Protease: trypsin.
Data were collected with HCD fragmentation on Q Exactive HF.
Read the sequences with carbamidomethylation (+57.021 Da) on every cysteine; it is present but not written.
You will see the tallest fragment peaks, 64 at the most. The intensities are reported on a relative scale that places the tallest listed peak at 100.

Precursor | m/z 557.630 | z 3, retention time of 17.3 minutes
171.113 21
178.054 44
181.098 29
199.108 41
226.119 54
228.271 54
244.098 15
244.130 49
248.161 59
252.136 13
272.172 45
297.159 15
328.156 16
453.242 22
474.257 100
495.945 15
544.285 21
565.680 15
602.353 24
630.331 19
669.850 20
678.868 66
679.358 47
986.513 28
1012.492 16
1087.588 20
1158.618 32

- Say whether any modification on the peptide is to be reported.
  Negative.

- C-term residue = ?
  Residue: lysine (K).

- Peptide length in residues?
  It has 17 residues.

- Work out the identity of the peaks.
  y2 at 248.16, y4 at 474.26, y5 at 602.35, y10 at 986.51, y11 at 1087.59, y11++ at 544.29, y12 at 1158.62, y13++ at 630.33, y14++ at 678.87, y14-H2O++ at 669.85, b3-H2O at 297.16, int(PT-CO) at 171.11, int(PT-H2O) at 181.10, int(PT) at 199.11, int(DK) at 244.13

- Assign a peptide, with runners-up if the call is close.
  ADKPTATGGGNVKPETK
How sure: high
Alternative assignments: none close

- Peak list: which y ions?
  y2, y4, y5, y10, y11, y12, y13 and y14.

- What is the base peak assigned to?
  The ion observed at m/z 474.257 is y4. It represents the last 4 residues (PETK), charge 1+.

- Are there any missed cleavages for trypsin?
  No missed sites.